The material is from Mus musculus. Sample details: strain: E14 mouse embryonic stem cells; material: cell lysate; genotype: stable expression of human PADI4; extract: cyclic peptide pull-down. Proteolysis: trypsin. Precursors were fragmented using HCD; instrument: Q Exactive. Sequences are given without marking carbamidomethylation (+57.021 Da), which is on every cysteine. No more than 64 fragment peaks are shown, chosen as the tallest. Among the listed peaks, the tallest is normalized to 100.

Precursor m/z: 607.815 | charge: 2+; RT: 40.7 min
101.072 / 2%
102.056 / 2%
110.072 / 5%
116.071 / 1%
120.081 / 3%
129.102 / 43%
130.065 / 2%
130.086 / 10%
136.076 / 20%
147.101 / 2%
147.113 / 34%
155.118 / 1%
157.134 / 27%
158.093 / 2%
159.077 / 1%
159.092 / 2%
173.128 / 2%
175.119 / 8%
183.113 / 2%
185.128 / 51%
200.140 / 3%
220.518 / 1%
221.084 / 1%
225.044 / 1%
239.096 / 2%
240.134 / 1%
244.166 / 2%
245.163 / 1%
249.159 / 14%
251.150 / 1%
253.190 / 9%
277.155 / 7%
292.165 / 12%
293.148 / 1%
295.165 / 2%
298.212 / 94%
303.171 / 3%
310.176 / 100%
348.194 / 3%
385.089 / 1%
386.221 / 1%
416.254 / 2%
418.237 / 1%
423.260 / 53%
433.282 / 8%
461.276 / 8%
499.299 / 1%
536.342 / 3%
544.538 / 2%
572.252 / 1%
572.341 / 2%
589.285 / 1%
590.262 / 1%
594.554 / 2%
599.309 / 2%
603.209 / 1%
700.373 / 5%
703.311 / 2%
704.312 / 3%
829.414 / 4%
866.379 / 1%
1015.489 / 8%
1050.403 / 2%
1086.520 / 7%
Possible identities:
1. KAWENSPNLR	90%
Matched intensity: 8%
Backbone bonds with an ion: 6 of 9
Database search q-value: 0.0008
Residues the ladder does not order: N5-S6, P7-L9
Peak assignments: 175.119 y1, 499.299 y4, 700.373 y6, 829.414 y7, 1015.489 y8, 1086.520 y9, 200.140 b2, 386.221 b3, 158.093 y1-NH3, 183.113 b2-NH3, 599.309 parent-NH3²⁺, 102.056 imm. E, 159.092 imm. W